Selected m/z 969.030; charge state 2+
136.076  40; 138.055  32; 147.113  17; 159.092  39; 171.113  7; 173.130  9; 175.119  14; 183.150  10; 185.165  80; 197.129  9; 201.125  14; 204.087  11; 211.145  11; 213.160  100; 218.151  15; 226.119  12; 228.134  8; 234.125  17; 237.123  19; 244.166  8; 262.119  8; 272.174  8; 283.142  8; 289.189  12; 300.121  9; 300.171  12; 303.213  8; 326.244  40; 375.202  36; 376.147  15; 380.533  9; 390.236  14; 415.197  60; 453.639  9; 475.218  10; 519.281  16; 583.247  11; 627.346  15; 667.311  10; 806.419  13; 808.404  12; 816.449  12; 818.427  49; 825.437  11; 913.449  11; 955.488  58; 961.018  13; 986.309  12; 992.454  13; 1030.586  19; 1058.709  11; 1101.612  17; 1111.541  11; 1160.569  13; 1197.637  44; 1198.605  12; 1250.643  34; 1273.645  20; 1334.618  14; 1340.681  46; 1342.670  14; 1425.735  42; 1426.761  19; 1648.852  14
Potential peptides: {"LVLWDINKHGLEETAAK": "99%"}
PTMs: none
Molecular formula: C88H141N23O26
Calculated monoisotopic mass: 1936.0418 Da
Intensity explained: 52%
Backbone bonds with an ion: 12 of 16
Precursor neutral mass: 1936.045 Da
Assigned peaks:
136.076  40 (unassigned); 138.055  32 (unassigned); 147.113  17 (y1); 159.092  39 (imm W); 171.113  7 (int GL); 173.130  9 (unassigned); 175.119  14 (unassigned); 183.150  10 (unassigned); 185.165  80 (a2); 197.129  9 (unassigned); 201.125  14 (y2-NH3); 204.087  11 (unassigned); 211.145  11 (unassigned); 213.160  100 (b2); 218.151  15 (y2); 226.119  12 (unassigned); 228.134  8 (int IN); 234.125  17 (unassigned); 237.123  19 (unassigned); 244.166  8 (unassigned); 262.119  8 (unassigned); 272.174  8 (unassigned); 283.142  8 (unassigned); 289.189  12 (y3); 300.121  9 (unassigned); 300.171  12 (int LW); 303.213  8 (unassigned); 326.244  40 (b3); 375.202  36 (unassigned); 376.147  15 (unassigned); 380.533  9 (unassigned); 390.236  14 (y4); 415.197  60 (int LWD); 453.639  9 (unassigned); 475.218  10 (unassigned); 519.281  16 (y5); 583.247  11 (unassigned); 627.346  15 (b5); 667.311  10 (unassigned); 806.419  13 (y14 2+); 808.404  12 (unassigned); 816.449  12 (unassigned); 818.427  49 (y8); 825.437  11 (unassigned); 913.449  11 (unassigned); 955.488  58 (y9); 961.018  13 (unassigned); 986.309  12 (unassigned); 992.454  13 (unassigned); 1030.586  19 (unassigned); 1058.709  11 (unassigned); 1101.612  17 (b9-H2O); 1111.541  11 (unassigned); 1160.569  13 (unassigned); 1197.637  44 (y11); 1198.605  12 (unassigned); 1250.643  34 (unassigned); 1273.645  20 (unassigned); 1334.618  14 (unassigned); 1340.681  46 (unassigned); 1342.670  14 (unassigned); 1425.735  42 (y13); 1426.761  19 (unassigned); 1648.852  14 (b14)

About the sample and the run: Sample organism: Homo sapiens. Experimental condition: material: colon mucosa biopsy (sigmoid); clinical group: healthy control; method: nanoLC C18, Q Exactive Plus, positive DDA, label-free. Protease for the digest: trypsin. The peptide ions were fragmented by HCD.